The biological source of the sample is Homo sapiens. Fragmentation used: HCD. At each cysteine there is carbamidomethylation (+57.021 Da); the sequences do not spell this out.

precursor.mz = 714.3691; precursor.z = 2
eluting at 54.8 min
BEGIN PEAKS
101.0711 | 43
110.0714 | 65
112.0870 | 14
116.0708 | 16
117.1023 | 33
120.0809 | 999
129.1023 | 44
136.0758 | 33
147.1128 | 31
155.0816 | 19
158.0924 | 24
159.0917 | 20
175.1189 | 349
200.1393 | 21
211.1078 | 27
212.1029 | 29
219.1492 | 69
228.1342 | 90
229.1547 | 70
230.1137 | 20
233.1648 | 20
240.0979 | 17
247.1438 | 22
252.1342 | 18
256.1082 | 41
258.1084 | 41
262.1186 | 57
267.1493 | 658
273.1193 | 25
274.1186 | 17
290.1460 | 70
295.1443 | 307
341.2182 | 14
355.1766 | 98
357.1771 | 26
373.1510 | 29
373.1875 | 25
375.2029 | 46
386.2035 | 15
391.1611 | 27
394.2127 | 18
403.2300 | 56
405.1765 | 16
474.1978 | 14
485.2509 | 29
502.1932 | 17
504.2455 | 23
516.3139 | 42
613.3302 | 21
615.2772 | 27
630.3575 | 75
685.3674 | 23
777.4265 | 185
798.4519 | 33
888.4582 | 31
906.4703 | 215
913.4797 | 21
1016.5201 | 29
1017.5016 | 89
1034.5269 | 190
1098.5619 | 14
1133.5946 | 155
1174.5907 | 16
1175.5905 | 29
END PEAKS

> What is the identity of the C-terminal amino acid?
R, arginine.

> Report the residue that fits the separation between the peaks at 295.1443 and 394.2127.
The observed gap, 99.0684, agrees with the residue mass of valine (V), 99.0684.

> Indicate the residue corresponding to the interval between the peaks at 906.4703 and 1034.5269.
A difference of 128.0566 is observed; it matches glutamine (Q), residue mass 128.0586.

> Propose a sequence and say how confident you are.
#1 FFVQEFNLIDR - 99%

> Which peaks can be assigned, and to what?
101.0711 -> imm. Q, 112.0870 -> imm. R-NH3, 120.0809 -> imm. F, 158.0924 -> y1-NH3, 175.1189 -> y1, 200.1393 -> int. VQ-CO, 219.1492 -> int. FV-CO, 228.1342 -> int. VQ, 230.1137 -> int. QE-CO, 240.0979 -> int. QE-H2O, 247.1438 -> int. FV, 258.1084 -> int. QE, 262.1186 -> int. FN, 267.1493 -> a2, 273.1193 -> y2-NH3, 290.1460 -> y2, 295.1443 -> b2, 341.2182 -> int. NLI, 357.1771 -> int. VQE, 373.1510 -> int. EFN-H2O, 375.2029 -> int. FVQ, 386.2035 -> y3-NH3, 391.1611 -> int. EFN, 394.2127 -> b3, 403.2300 -> y3, 405.1765 -> int. QEF, 504.2455 -> int. FVQE, 516.3139 -> y4, 613.3302 -> y5-NH3, 630.3575 -> y5, 777.4265 -> y6, 888.4582 -> y7-H2O, 906.4703 -> y7, 1016.5201 -> y8-H2O, 1017.5016 -> y8-NH3, 1034.5269 -> y8, 1133.5946 -> y9